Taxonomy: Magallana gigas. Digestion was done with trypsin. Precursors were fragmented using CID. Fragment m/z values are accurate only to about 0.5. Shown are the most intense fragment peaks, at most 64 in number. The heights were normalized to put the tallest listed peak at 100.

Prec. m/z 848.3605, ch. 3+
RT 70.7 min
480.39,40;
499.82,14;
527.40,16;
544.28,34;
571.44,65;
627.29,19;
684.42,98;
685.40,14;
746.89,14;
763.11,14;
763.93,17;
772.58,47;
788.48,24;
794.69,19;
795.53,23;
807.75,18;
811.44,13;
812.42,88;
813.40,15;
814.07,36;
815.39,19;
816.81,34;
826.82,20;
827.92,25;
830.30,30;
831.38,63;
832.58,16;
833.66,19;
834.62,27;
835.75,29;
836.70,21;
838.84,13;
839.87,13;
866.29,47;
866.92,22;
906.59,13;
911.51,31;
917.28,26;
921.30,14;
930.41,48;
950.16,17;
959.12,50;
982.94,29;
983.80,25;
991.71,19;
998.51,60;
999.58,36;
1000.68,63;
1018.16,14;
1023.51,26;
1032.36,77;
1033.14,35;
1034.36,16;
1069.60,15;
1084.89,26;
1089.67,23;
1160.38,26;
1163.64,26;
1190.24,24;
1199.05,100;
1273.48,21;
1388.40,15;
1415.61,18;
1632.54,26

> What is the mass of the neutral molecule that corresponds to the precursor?
The neutral mass is 2542.060 Da, from (m/z − 1.00728) × 3.

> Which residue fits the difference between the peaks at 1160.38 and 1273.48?
Taking the difference yields 113.10, in agreement with leucine or isoleucine (L/I), residue mass 113.08.

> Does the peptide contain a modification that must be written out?
None to report.

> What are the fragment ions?
1199.05 → b22++
684.42 → y6
812.42 → y7
1032.36 → b10 or b19++
1000.68 → y17++
959.12 → b18++
930.41 → b17++
866.29 → b16++
480.39 → y4
814.07 → y14++
544.28 → b6
816.81 → b15++
911.51 → y8
1163.64 → b21++
917.28 → b9
1160.38 → b11
1023.51 → y9-NH3 or b19-H2O++
1632.54 → b15
788.48 → b8
1190.24 → b22-H2O++
1273.48 → b12
627.29 → y5
950.16 → b18-H2O++
813.40 → y7 13C
685.40 → y6 13C

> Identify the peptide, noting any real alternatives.
GDGTNVDEEDQLDDEVQGFDFAK
Certainty: confident

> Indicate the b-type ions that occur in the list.
b6, b8, b9, b11, b12, b15, b16, b17, b18, b21 and b22.

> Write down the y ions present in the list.
y4, y5, y6, y7, y8, y14 and y17.

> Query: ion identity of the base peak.
m/z 1199.05, ion b22++, the first 22 residues (GDGTNVDEEDQLDDEVQGFDFA), charge 2+.